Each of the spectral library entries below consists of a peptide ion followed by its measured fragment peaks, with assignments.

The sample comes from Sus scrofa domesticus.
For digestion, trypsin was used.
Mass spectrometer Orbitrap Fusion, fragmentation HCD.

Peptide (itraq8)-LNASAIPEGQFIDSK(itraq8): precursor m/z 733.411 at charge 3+
110.072=10%
136.076=15%
139.087=8%
141.093=21%
143.102=13%
145.099=7%
147.110=21%
149.117=8%
159.104=7%
173.463=7%
186.087=16% = internal-NA
188.093=7%
189.091=18%
199.108=27% = internal-PE-CO
201.181=19%
203.184=36%
205.190=13%
219.191=18%
221.194=33%
223.201=11%
227.103=39% = internal-PE
233.165=10%
253.079=10%
284.124=22% = internal-PEG
297.121=6%
301.151=28%
305.207=27%
336.701=15%
342.156=6%
381.164=28%
384.187=8%
404.276=10%
412.183=39% = internal-PEGQ
418.292=33% = b1
451.313=52% = y1
495.741=11%
514.236=6%
531.257=8%
532.336=22% = b2
538.348=52% = y2
552.284=9%
559.249=8% = internal-PEGQF
564.407=7%
590.343=6%
603.373=21% = b3
653.373=52% = y3
664.434=6%
672.400=24% = b4-H2O
682.323=9%
690.405=33% = b4
717.843=9%
718.371=10%
743.431=28% = b5-H2O
760.441=7%
761.442=100% = b5
766.457=28% = y4
846.532=12% = a6
849.515=11%
874.527=80% = b6
913.524=14% = y5
1152.563=7%
1162.589=6%
1324.693=10% = y9
1325.722=7%
Probability correct: 0.99